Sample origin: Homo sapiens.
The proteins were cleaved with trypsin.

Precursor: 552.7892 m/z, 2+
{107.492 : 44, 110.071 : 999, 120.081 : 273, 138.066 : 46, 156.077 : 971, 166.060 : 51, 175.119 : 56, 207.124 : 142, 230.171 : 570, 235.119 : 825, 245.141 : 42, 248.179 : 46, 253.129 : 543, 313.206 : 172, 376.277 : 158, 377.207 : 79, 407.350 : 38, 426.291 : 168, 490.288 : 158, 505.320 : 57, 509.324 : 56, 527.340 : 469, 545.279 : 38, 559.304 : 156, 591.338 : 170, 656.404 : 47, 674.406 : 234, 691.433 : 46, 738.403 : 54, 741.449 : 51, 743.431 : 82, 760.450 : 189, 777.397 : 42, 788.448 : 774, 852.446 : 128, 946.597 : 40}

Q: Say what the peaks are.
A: y1 = 156.077 | y2 = 253.129 | b1 = 377.207 | b2 = 490.288 | b3 = 591.338 | b4 = 738.403 | b5 = 852.446 | y1-H2O = 138.066 | y2-H2O = 235.119 | b2-CH4SO = 426.291 | b3-CH4SO = 527.340 | b4-CH4SO = 674.406 | b5-CH4SO = 788.448 | H immonium = 110.071 | F immonium = 120.081 | whole tag = 230.171

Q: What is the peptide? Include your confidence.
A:
1. [+229.1629]-M[+15.9949]LTFNPH | 99%

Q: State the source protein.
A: Cyclin-dependent kinase 4 (CDK4, P11802), residues 275 to 281; the same sequence is also encoded elsewhere (other genes: 1).

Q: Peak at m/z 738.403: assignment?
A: The ion b4 gives the peak at m/z 738.403; it corresponds to the first 4 residues (MLTF), charge 1+.

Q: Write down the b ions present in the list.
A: b1, b2, b3, b4 and b5.

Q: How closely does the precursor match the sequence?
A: The calculated m/z is 552.7891, so the error is +0.2 ppm.